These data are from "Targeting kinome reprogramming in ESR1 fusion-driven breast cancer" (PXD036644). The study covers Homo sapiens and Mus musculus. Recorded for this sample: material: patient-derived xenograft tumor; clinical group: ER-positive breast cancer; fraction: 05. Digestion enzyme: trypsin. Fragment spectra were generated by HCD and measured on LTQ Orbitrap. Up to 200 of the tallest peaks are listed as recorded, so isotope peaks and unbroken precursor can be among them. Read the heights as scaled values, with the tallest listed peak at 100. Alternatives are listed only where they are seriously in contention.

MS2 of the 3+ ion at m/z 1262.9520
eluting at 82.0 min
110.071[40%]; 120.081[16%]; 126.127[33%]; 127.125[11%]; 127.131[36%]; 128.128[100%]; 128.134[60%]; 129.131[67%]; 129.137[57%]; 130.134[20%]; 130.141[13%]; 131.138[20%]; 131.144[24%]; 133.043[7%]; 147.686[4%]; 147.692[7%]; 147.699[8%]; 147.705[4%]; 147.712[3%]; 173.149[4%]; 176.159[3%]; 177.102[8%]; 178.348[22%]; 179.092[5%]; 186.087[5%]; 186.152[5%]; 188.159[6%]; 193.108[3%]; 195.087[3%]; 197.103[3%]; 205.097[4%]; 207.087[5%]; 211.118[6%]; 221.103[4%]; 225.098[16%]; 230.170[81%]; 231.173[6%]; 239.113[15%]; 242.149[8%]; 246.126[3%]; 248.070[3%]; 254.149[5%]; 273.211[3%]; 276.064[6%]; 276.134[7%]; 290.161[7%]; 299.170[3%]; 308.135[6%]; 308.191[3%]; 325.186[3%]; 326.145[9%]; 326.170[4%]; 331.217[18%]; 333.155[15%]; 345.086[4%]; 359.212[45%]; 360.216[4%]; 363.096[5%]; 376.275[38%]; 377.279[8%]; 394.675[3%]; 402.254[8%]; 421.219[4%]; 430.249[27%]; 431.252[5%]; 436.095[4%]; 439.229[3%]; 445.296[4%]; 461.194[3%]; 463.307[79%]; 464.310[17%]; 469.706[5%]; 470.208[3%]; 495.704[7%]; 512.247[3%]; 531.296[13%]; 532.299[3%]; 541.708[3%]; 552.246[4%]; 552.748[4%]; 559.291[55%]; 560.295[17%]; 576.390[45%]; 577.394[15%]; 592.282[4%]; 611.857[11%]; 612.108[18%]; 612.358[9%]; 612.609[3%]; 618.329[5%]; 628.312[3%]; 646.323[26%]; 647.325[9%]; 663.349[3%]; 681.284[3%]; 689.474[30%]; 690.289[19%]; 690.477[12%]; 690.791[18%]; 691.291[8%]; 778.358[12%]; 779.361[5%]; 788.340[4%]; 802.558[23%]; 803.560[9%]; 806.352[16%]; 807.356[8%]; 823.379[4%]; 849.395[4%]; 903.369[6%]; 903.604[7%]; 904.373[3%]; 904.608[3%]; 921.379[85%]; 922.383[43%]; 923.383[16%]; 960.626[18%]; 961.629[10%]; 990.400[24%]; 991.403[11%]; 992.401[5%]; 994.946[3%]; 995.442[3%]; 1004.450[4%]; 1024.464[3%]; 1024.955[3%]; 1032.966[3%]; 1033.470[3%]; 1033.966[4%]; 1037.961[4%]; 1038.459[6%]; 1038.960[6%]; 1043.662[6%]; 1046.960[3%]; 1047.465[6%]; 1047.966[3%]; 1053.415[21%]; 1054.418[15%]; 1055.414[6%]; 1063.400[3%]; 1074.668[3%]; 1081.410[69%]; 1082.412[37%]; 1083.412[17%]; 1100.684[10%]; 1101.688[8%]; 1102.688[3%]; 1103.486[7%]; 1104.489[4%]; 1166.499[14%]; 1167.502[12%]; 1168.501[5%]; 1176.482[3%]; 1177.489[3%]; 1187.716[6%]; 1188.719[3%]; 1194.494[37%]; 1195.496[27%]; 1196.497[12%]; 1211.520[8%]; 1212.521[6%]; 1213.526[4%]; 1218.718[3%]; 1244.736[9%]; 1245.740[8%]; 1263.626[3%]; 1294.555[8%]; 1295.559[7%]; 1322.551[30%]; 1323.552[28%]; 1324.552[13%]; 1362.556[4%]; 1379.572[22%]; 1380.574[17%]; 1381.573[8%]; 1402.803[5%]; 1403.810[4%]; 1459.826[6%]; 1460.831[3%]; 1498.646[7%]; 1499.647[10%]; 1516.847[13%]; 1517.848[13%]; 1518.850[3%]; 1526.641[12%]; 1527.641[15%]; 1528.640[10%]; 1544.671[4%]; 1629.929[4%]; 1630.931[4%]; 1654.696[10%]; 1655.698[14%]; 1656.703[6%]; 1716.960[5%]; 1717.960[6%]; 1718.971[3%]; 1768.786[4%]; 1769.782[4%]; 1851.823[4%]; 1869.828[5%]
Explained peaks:
| m/z | ion |
|---|---|
| 376.275 | y1 |
| 463.307 | y2 |
| 576.390 | y3 |
| 689.474 | y4 |
| 802.558 | y5 |
| 903.604 | y6 |
| 960.626 | y7 |
| 359.212 | b1 |
| 430.249 | b2 |
| 559.291 | b3 |
| 646.323 | b4 |
| 806.352 | b5 |
| 921.379 | b6 |
| 1081.410 | b7 |
| 1194.494 | b8 |
| 1322.551 | b9 |
| 1379.572 | b10 |
| 1526.641 | b11 |
| 1654.696 | b12 |
| 1046.960 | b16^2 |
| 445.296 | y2-18 |
| 1043.662 | y8-64 |
| 1100.684 | y9-64 |
| 1187.716 | y10-64 |
| 1244.736 | y11-64 |
| 1402.803 | y13-64 |
| 1459.826 | y14-64 |
| 1516.847 | y15-64 |
| 1629.929 | y16-64 |
| 1716.960 | y17-64 |
| 628.312 | b4-18 |
| 788.340 | b5-18 |
| 903.369 | b6-18 |
| 1063.400 | b7-18 |
| 1176.482 | b8-18 |
| 1362.556 | b10-17 |
| 1037.961 | b16-18^2 |
| 1038.459 | b16-17^2 |
| 331.217 | a1 |
| 402.254 | a2 |
| 531.296 | a3 |
| 618.329 | a4 |
| 778.358 | a5 |
| 1053.415 | a7 |
| 1166.499 | a8 |
| 1294.555 | a9 |
| 1498.646 | a11 |
| 177.102 | internal-GF-28 |
| 186.087 | internal-QG |
| 197.103 | internal-HS-28 |
| 205.097 | internal-GF |
| 207.087 | internal-HS-18 |
| 211.118 | internal-TH-28 |
| 221.103 | internal-TH-18 |
| 225.098 | internal-HS |
| 239.113 | internal-TH |
| 242.149 | internal-LQ |
| 248.070 | internal-SC(+57.02) |
| 276.064 | internal-C(+57.02)D |
| 276.134 | internal-FQ |
| 299.170 | internal-LQG |
| 308.135 | internal-THS-18 |
| 326.145 | internal-THS |
| 333.155 | internal-QGF |
| 345.086 | internal-SC(+57.02)D-18 |
| 363.096 | internal-SC(+57.02)D |
| 436.095 | internal-C(+57.02)DC(+57.02) |
| 439.229 | internal-LTHS |
| 110.071 | immonium H |
| 120.081 | immonium F |
| 133.043 | immonium C(cam) |
| 230.170 | tag ion |
| 126.127 | reporter ion |
| 127.125 | reporter ion |
| 127.131 | reporter ion |
| 128.128 | reporter ion |
| 128.134 | reporter ion |
| 129.131 | reporter ion |
| 129.137 | reporter ion |
| 130.134 | reporter ion |
| 130.141 | reporter ion |
| 131.138 | reporter ion |
| 131.144 | reporter ion |
| 231.173 | tag ion iso1 |
| 360.216 | b1 iso1 |
| 377.279 | y1 iso1 |
| 431.252 | b2 iso1 |
| 464.310 | y2 iso1 |
| 532.299 | a3 iso1 |
| 560.295 | b3 iso1 |
| 577.394 | y3 iso1 |
| 647.325 | b4 iso1 |
| 690.477 | y4 iso1 |
| 779.361 | a5 iso1 |
| 803.560 | y5 iso1 |
| 807.356 | b5 iso1 |
| 904.373 | b6-18 iso1 |
| 904.608 | y6 iso1 |
| 922.383 | b6 iso1 |
| 923.383 | b6 iso2 |
| 961.629 | y7 iso1 |
| 1038.960 | b16-17^2 iso1 |
| 1047.465 | b16^2 iso1 |
| 1047.966 | b16^2 iso2 |
| 1054.418 | a7 iso1 |
| 1055.414 | a7 iso2 |
| 1082.412 | b7 iso1 |
| 1083.412 | b7 iso2 |
| 1101.688 | y9-64 iso1 |
| 1102.688 | y9-64 iso2 |
| 1167.502 | a8 iso1 |
| 1168.501 | a8 iso2 |
| 1177.489 | b8-18 iso1 |
| 1188.719 | y10-64 iso1 |
| 1195.496 | b8 iso1 |
| 1196.497 | b8 iso2 |
| 1245.740 | y11-64 iso1 |
| 1295.559 | a9 iso1 |
| 1323.552 | b9 iso1 |
| 1324.552 | b9 iso2 |
| 1380.574 | b10 iso1 |
| 1381.573 | b10 iso2 |
| 1403.810 | y13-64 iso1 |
| 1460.831 | y14-64 iso1 |
| 1499.647 | a11 iso1 |
| 1517.848 | y15-64 iso1 |
| 1518.850 | y15-64 iso2 |
| 1527.641 | b11 iso1 |
| 1528.640 | b11 iso2 |
| 1630.931 | y16-64 iso1 |
| 1655.698 | b12 iso1 |
| 1656.703 | b12 iso2 |
| 1717.960 | y17-64 iso1 |
| 1718.971 | y17-64 iso2 |
Proposed sequence: (+229.16)-EAESC(+57.02)DC(+57.02)LQGFQLTHSLGGGTGSGM(+15.99)GTLLISK(+229.16) picked at isotope +1
P(correct): 30%
Other possibilities: (+229.16)-EAESC(+57.02)DC(+57.02)LQGFQ(+0.98)LTHSLGGGTGSGM(+15.99)GTLLISK(+229.16) 30%; (+229.16)-EAESC(+57.02)DC(+57.02)LQGFQ(+0.98)LTHSLGGGTGSGM(+15.99)GTLLLSK(+229.16) 25%; something else 15%